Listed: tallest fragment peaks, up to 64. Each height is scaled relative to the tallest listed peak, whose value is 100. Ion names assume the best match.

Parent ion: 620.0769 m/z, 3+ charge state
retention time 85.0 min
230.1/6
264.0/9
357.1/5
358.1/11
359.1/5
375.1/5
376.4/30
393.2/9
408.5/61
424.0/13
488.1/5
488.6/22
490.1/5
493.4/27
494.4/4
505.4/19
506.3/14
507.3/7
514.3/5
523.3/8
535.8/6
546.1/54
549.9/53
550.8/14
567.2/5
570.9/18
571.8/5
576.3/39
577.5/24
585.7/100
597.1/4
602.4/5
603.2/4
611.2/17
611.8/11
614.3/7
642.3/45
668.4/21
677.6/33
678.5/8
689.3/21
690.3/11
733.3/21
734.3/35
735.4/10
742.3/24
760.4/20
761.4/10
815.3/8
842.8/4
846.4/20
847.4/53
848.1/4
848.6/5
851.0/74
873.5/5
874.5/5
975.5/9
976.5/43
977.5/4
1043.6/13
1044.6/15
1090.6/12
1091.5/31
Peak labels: y1 = 376.4; b3++ = 408.5; b5++ = 493.4; y2 = 505.4; b6++ = 549.9; y9-H2O++ = 570.9; y3 = 576.3; b7++ = 585.7; prec-H2O+++ = 614.3; b8++ = 642.3; b9-H2O++ = 668.4; b9++ = 677.6; y4 = 689.3; y4 isotope = 690.3; y5 = 760.4; y5 isotope = 761.4; y6 = 873.5; y8 = 1043.6
Suggested sequence: (tmt)-LK(tmt)DGLLAIAEK(tmt) [very high, 99%]
Error: +9.7 ppm; Share of listed intensity explained: 44%; Cleavages seen: 7 of 10; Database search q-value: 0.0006; From protein: 4-aminobutyrate aminotransferase GabT (gabT, P22256); Measured neutral mass: 1857.209 Da

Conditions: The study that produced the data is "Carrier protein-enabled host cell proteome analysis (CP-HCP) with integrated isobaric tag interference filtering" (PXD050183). organism=Escherichia coli. Conditions of this sample: strain: DH5-alpha; material: cell lysate digest; medium: LB broth. Digested with trypsin. The mass spectrometer used was Orbitrap Fusion, with CID as the fragmentation method. MS2 resolution: low (0.5 m/z tolerance).